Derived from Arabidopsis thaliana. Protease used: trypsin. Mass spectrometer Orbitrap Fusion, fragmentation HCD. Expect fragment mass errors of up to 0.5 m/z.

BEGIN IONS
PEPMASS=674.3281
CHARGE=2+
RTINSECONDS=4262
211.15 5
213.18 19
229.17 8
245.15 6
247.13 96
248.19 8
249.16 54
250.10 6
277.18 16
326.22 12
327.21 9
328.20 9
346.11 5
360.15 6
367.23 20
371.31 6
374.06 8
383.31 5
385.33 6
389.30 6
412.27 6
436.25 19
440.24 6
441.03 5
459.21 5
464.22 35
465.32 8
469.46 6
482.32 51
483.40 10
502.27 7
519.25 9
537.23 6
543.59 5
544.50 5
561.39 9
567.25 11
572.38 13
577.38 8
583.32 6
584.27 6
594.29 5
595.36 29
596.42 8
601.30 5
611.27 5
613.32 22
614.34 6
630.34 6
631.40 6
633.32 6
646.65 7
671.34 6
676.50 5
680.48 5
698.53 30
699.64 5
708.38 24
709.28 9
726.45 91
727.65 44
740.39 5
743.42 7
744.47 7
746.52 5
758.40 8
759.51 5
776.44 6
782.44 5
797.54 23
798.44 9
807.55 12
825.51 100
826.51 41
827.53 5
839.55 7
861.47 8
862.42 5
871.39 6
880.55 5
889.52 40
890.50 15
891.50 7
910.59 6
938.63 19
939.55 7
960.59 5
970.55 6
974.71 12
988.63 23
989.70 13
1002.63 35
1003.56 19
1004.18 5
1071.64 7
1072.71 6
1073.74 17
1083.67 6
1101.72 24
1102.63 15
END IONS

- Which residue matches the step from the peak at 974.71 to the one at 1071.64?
  It works out to 96.93, which fits proline (P) (residue mass 97.05).

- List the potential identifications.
  YLPGPDDMLVLD, high, 98%

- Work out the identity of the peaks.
  247.13 is y2 | 249.16 is a2 | 277.18 is b2 | 572.38 is y5-H2O | 740.39 is b7-H2O | 758.40 is b7 | 871.39 is b8-H2O | 889.52 is b8 | 890.50 is b8 13C | 974.71 is y9 | 1002.63 is b9 | 1003.56 is b9 13C | 1071.64 is y10 | 1072.71 is y10 13C | 1083.67 is b10-H2O | 1101.72 is b10 | 1102.63 is b10 13C

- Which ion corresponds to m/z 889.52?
  The ion observed at m/z 889.52 is b8. It represents the first 8 residues (YLPGPDDM), charge 1+.

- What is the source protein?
  26S proteasome non-ATPase regulatory subunit 2 homolog A (RPN1A, Q9SIV2), residues 234 to 245; number of other genes with the same peptide: 3.

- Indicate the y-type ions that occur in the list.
  y2, y9 and y10.

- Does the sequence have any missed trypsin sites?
  Missed sites: 0.